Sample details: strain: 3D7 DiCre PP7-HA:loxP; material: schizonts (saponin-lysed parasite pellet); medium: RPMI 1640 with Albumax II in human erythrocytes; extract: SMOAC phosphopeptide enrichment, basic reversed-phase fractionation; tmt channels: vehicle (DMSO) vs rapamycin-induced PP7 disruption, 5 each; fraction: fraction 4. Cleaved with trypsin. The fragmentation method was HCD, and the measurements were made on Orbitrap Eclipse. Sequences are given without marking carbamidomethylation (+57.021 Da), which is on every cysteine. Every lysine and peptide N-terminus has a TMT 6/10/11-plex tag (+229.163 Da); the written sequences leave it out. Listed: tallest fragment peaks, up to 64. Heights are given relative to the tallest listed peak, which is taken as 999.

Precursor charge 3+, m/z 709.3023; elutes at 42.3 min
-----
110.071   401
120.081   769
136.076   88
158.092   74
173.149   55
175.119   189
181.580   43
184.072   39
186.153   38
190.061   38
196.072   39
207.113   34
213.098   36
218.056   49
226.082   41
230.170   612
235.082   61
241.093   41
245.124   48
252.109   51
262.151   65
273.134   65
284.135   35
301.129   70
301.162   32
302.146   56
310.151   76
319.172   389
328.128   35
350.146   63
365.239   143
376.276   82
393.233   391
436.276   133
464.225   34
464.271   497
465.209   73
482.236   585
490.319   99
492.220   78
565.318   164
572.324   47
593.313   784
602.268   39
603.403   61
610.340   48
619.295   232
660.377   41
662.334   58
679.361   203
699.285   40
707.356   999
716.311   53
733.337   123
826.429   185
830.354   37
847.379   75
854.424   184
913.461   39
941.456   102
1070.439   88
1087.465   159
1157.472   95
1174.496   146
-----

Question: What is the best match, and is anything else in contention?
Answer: YAENFSGS[+79.9663]NNNHYGSR
Reliability: very strong

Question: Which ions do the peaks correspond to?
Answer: 110.071 Imm-H | 120.081 Imm-F | 136.076 Imm-Y | 158.092 y1-NH3 | 175.119 y1 | 230.170 intact tag | 245.124 y2-NH3 | 252.109 internal NH | 262.151 y2 | 273.134 internal HY-CO | 301.129 internal HY | 301.162 y3-H2O | 302.146 y3-NH3 | 310.151 y5++ | 319.172 y3 | 365.239 a1 | 393.233 b1 | 436.276 a2 | 464.225 y4-H2O | 464.271 b2 | 465.209 y4-NH3 | 482.236 y4 | 565.318 a3 | 593.313 b3 | 602.268 y5-NH3 | 619.295 y5 | 679.361 a4 | 707.356 b4 | 716.311 y6-NH3 | 733.337 y6 | 826.429 a5 | 830.354 y7-NH3 | 847.379 y7 | 854.424 b5 | 913.461 a6 | 941.456 b6 | 1087.465 y10-H3PO4 | 1174.496 y11-H3PO4

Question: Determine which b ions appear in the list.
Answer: b1, b2, b3, b4, b5 and b6.

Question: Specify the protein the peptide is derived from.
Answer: Structural maintenance of chromosomes protein 1, putative (PF3D7_1130700, Q8II57), residues 158 to 173.